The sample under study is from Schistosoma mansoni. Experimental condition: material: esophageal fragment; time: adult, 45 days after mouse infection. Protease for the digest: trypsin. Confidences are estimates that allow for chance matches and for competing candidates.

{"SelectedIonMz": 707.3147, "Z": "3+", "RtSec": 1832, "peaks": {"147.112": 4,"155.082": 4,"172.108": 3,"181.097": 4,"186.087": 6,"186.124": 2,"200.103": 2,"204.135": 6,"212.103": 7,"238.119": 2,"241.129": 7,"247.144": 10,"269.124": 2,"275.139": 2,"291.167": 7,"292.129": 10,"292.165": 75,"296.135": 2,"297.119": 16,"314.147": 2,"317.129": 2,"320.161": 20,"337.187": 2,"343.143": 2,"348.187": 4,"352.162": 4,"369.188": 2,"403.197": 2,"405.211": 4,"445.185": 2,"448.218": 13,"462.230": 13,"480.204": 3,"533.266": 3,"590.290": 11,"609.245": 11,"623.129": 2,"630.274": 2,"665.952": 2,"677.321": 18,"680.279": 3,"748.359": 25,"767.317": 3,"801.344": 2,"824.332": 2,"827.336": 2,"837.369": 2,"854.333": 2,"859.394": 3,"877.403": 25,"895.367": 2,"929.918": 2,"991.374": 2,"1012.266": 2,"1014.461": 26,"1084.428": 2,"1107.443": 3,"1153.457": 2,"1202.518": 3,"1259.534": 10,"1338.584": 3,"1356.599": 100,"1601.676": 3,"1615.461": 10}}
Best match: (cam)-VYQAGGMPGGMHEASGAGGGSGK
Conf.: moderate, 70%
Alternatives: none in contention
Precursor neutral mass: 2118.922 Da
Fragment annotation: y16 at 1356.599; a2 at 292.165; y12 at 1014.461; y11 at 877.403; y10 at 748.359; b2 at 320.161; y9 at 677.321; y6 at 462.230; b3 at 448.218; int(PGGMHE) at 609.245; y8 at 590.290; y15 at 1259.534; int(YQ) at 292.129; int(PGG) at 212.103; y3 at 291.167; y2 at 204.135; int(AGG) at 186.087; y1 at 147.112; int(PG) at 155.082; y5 at 405.211; y4 at 348.187; int(QA-CO) at 172.108; y16-H2O at 1338.584; y11-H2O at 859.394; y19 at 1601.676; int(PGGMH) at 480.204; y14 at 1202.518; y7 at 533.266; int(AGGM) at 317.129; y19++ at 801.344; int(QAGG) at 314.147; y15++ at 630.274; int(QA) at 200.103; y2-H2O at 186.124; int(GGMP) at 343.143